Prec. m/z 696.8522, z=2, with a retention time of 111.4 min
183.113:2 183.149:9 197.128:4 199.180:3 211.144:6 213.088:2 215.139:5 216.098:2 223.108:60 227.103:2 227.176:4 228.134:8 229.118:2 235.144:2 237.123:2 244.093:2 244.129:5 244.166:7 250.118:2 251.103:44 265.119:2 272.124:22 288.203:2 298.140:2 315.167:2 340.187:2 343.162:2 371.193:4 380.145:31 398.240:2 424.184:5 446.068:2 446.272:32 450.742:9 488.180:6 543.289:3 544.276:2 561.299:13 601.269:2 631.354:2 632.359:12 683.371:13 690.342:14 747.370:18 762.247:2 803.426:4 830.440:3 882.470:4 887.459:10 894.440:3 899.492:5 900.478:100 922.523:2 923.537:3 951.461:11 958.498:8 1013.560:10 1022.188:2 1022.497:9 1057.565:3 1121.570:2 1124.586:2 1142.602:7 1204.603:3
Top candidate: SYELPIEN(+0.98)GTIR
Est. probability: 0.99
Other contenders: none
Modified residues: deamidation on N8
Monoisotopic mass: 1391.6933 Da
Precursor error: -2.4 ppm
Intensity explained: 64%
Bond coverage: 8 of 11
Protein match: Citrate synthase (gltA, Q8KBF3)
Position in protein: 20-31
Organism: Chlorobaculum tepidum
Fragment annotation:
183.113 2 n/a
183.149 9 internal LP-28
197.128 4 internal TI-18
199.180 3 n/a
211.144 6 internal LP
213.088 2 n/a
215.139 5 internal TI
216.098 2 n/a
223.108 60 a2
227.103 2 n/a
227.176 4 n/a
228.134 8 n/a
229.118 2 n/a
235.144 2 n/a
237.123 2 n/a
244.093 2 n/a
244.129 5 n/a
244.166 7 n/a
250.118 2 n/a
251.103 44 b2
265.119 2 n/a
272.124 22 n/a
288.203 2 y2
298.140 2 n/a
315.167 2 n/a
340.187 2 internal ELP
343.162 2 n/a
371.193 4 n/a
380.145 31 b3
398.240 2 n/a
424.184 5 n/a
446.068 2 n/a
446.272 32 y4
450.742 9 y8^2+
488.180 6 n/a
543.289 3 y5-18
544.276 2 y5-17
561.299 13 y5
601.269 2 n/a
631.354 2 n/a
632.359 12 n/a
683.371 13 n/a
690.342 14 y6
747.370 18 n/a
762.247 2 n/a
803.426 4 y7
830.440 3 n/a
882.470 4 y8-18
887.459 10 n/a
894.440 3 n/a
899.492 5 n/a
900.478 100 y8
922.523 2 n/a
923.537 3 n/a
951.461 11 n/a
958.498 8 n/a
1013.560 10 y9
1022.188 2 n/a
1022.497 9 n/a
1057.565 3 n/a
1121.570 2 n/a
1124.586 2 y10-18
1142.602 7 y10
1204.603 3 n/a

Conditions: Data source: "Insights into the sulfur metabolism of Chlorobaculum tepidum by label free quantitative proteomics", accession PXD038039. Sample: Chlorobaculum tepidum TLS. Recorded for this sample: material: whole cell lysate; time: 20 hours post incubation. Cleaved with trypsin. Ion dissociation was performed by HCD.